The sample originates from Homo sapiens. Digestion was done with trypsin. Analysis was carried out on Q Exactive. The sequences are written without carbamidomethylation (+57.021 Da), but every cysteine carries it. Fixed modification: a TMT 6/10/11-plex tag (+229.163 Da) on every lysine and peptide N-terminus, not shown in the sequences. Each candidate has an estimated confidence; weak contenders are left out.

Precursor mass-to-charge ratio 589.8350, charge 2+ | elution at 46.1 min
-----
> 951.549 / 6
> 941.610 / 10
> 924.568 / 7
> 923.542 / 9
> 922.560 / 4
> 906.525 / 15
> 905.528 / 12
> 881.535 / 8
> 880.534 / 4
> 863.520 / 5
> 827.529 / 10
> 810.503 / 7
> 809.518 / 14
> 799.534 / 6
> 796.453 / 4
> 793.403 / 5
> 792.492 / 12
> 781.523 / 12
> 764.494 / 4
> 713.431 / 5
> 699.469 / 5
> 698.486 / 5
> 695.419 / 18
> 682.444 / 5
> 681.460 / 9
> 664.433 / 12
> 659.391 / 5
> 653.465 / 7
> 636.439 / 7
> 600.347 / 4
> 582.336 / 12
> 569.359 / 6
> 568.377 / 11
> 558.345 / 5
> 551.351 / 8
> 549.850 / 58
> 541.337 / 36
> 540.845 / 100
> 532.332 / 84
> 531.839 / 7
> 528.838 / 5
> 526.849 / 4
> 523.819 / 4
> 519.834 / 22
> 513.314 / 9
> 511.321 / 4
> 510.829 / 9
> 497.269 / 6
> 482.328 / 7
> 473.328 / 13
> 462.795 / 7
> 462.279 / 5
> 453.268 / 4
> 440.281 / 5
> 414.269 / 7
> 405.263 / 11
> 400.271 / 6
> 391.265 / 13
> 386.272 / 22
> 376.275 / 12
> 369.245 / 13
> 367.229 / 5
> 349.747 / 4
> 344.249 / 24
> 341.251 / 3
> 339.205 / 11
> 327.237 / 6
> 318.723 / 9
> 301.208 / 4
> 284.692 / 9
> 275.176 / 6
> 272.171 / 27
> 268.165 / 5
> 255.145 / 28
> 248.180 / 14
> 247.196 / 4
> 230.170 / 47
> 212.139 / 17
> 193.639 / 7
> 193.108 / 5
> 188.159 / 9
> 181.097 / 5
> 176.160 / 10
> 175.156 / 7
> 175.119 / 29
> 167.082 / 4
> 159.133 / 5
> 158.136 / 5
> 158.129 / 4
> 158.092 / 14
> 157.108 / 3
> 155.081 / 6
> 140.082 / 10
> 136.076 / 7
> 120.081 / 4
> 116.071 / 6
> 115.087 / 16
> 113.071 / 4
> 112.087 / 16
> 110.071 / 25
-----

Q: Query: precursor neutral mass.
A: The neutral mass is 1177.655 Da, from (m/z − 1.00728) × 2.

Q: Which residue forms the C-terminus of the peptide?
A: It is arginine (R).

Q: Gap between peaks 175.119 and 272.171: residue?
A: Between the peaks lies a gap of 97.052, matching proline (P), for which the residue mass is 97.053.

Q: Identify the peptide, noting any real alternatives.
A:
- RLS(+79.97)LQPR 99%

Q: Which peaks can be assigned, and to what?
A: 175.119 (y1), 272.171 (y2), 513.314 (y4), 793.403 (y6), 386.272 (b1), 157.108 (y1-H2O), 158.092 (y1-NH3), 255.145 (y2-NH3), 582.336 (y5-H3PO4), 695.419 (y6-H3PO4), 482.328 (b2-NH3), 568.377 (b3-H3PO4), 681.460 (b4-H3PO4), 809.518 (b5-H3PO4), 405.263 (b5-H3PO4^2+), 540.845 (parent-H3PO4^2+), 339.205 (internal LQP), 112.087 (Imm-R-NH3), 230.170 (intact tag)